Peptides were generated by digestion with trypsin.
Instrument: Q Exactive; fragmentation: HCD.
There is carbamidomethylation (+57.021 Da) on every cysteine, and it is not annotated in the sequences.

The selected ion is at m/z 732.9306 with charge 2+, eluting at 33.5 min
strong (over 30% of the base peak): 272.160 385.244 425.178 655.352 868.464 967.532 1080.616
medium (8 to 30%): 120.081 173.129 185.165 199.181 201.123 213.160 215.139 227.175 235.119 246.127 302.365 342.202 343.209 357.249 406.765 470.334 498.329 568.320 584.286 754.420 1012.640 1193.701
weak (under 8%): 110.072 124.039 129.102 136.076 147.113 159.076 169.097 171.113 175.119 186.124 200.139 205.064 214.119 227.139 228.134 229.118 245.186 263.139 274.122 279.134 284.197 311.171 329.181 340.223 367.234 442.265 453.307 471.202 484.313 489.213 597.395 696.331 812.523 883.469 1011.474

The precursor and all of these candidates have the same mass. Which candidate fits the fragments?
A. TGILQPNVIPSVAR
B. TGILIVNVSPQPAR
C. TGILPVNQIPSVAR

B: TGILIVNVSPQPAR. b and y ions matched: 6 for A, 14 for B and 6 for C.

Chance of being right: 99%
Annotation: y1+ at 175.119 | y3+ at 343.209 | y5+ at 568.320 | y6+ at 655.352 | y7+ at 754.420 | y8+ at 868.464 | y9+ at 967.532 | y10+ at 1080.616 | y11+ at 1193.701 | b2+ at 159.076 | b3+ at 272.160 | b4+ at 385.244 | b5+ at 498.329 | b6+ at 597.395 | b4-H2O+ at 367.234 | a4+ at 357.249 | a5+ at 470.334 | internal PA at 169.097 | internal GI at 171.113 | internal IV-CO at 185.165 | internal VN-CO at 186.124 | internal IL-CO at 199.181 | internal IV at 213.160 | internal VN at 214.119 | internal IL at 227.175 | internal GIL at 284.197